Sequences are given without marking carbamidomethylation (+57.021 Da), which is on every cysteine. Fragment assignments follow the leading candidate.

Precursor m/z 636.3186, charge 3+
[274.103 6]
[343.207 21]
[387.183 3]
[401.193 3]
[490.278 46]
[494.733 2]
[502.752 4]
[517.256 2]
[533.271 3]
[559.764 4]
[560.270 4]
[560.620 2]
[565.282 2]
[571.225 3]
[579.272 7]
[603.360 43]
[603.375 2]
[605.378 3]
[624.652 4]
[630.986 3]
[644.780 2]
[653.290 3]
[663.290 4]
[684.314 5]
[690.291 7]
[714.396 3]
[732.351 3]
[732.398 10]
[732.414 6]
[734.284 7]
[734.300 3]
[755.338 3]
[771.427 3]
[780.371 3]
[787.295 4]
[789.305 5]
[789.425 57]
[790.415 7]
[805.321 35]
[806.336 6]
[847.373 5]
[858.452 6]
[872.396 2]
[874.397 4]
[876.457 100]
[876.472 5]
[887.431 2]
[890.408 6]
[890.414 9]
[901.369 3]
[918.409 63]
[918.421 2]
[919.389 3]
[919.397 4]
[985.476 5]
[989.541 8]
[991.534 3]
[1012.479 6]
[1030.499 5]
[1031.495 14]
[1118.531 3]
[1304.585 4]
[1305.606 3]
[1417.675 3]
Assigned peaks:
343.207,y3
490.278,y4
603.360,y5
732.398,y6
789.425,y7
876.457,y8
989.541,y9
690.291,b6
805.321,b7
918.409,b8
1031.495,b9
1118.531,b10
559.764,b10²⁺
1304.585,b12
1417.675,b13
714.396,y6-H2O
858.452,y8-H2O
901.369,b8-NH3
579.272,b11-H2O²⁺
890.414,a8
274.103,internal SGE
560.270,b10²⁺ M+1
Call: AYGHNFN(+0.98)LLSGEIFPAR
Chance of being right: 0.90
Competing matches: AYGHN(+0.98)FNLLSGEIFPAR (0.10)
Positional isomers that this scan does not fully resolve.
Theoretical neutral mass: 1905.9373 Da
Precursor mass error: -1.8 ppm
Intensity explained: 74%
Organism: Chryseobacterium nematophagum
Observed mass: 1905.934 Da

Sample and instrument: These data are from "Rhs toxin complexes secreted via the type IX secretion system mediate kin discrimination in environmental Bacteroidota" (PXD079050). The sample was sourced from Chryseobacterium nematophagum. The sample: material: culture supernatant (secreted proteins); genotype: wild type; time: overnight culture; extract: TCA precipitation. The protease here was trypsin. Run on timsTOF HT.